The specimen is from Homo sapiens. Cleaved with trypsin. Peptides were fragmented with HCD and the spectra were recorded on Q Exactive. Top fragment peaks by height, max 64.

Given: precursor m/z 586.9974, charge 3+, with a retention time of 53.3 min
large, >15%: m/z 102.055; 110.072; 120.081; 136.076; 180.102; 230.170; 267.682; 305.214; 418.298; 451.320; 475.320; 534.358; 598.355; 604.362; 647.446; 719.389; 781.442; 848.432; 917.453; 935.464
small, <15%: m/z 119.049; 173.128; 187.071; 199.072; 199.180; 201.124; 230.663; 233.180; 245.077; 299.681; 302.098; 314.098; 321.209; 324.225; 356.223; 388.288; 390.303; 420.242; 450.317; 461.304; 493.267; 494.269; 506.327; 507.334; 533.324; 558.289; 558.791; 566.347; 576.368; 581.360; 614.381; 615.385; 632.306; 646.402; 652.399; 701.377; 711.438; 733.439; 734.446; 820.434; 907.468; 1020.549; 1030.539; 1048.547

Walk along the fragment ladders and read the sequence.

With m/z 586.9974 and charge 3+, the precursor has a neutral mass of 1757.970 Da.

y ions: C-terminus first, starting mass water plus a proton (19.018):
y1 451.320: +432.302 = K(+304.21)
y2 598.355: +147.035 = M(+15.99)
y3 711.438: +113.083 = L/I
Beyond the last y ion, up to the whole peptide (MH+): 1047.54 = a gap that this step does not resolve

b-ion series, N-terminus onward, starting at 1.007 (a proton):
b1 418.298: +417.291 = L/I with the terminal +304.21
b2 475.320: +57.022 = G
b3 604.362: +129.042 = E
b4 719.389: +115.027 = D
b5 848.432: +129.043 = E
b6 935.464: +87.032 = S
b7 1048.547: +113.083 = L/I
From the last b ion up to MH+ less water: 692.42 = a gap that this step does not resolve

The matched peptide is (+304.21)-LGEDESLLM(+15.99)K(+304.21), calculated mass 1757.973 Da. The masses do not tell L from I, so that choice is not read from the ladders.

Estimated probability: 99%
Annotated peaks:
y1+	451.320
y2+	598.355
y2++	299.681
y3+	711.438
y3++	356.223
b1+	418.298
b2+	475.320
b3+	604.362
b4+	719.389
b5+	848.432
b6+	935.464
b7+	1048.547
y2-CH4SO+	534.358
y2-CH4SO++	267.682
y3-CH4SO++	324.225
b4-H2O+	701.377
b6-H2O+	917.453
b7-H2O+	1030.539
a1+	390.303
a3+	576.368
a5+	820.434
a6+	907.468
a7+	1020.549
SL-CO internal	173.128
GE internal	187.071
SL internal	201.124
ED internal	245.077
GED internal	302.098
imm E	102.055
cleaved tag	305.214